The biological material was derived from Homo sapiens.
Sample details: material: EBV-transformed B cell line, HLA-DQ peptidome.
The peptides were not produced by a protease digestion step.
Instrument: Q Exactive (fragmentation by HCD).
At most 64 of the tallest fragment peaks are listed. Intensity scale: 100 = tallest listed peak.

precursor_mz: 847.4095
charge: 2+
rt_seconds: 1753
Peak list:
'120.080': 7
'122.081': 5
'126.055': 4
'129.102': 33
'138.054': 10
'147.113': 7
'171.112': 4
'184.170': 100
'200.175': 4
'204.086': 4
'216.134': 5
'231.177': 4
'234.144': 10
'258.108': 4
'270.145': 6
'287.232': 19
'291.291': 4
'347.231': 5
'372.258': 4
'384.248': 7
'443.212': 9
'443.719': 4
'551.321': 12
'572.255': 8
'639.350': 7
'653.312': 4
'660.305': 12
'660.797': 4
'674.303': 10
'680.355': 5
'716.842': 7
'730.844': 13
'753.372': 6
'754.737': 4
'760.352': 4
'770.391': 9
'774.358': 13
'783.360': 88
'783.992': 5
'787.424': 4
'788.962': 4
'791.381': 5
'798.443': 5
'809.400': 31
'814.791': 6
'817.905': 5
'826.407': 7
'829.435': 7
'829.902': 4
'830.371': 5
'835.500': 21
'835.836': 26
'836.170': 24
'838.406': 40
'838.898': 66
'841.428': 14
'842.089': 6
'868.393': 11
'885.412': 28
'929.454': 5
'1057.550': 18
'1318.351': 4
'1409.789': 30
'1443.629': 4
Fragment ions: y1 +K (147.11); y2 +S (234.14); y3 +L (347.23); y5 +GF (551.32); y6 +E (680.36); y7 +E (809.40); b3 +ARR (384.25); b7 (770.39); b8 +D (885.41); b8^2 (443.21); b10^2 +EE (572.26); b12^2 +GF (674.30); b13^2 +L (730.84); b14^2 +S (774.36); y1-H2O (129.10); y2-H2O (216.13); y7-H2O (791.38); b7-NH3 (753.37); b8-NH3 (868.39); b13-NH3 (1443.63); prec-H2O^2 (838.41); prec-NH3^2 (838.90); int(EAG) (258.11); imm. F (120.08)
Candidate: ARREAGEDEEGFLSK (confident, 99%)
Modified residues: none; Elemental formula: C70H112N22O27; Error: -1.3 ppm; Cleavages seen: 8 of 14; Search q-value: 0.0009; Protein: DnaJ homolog subfamily A member 3, mitochondrial (DNAJA3, Q96EY1); Position in protein: 459-473; Protein's organism: Homo sapiens; Observed mass: 1692.804 Da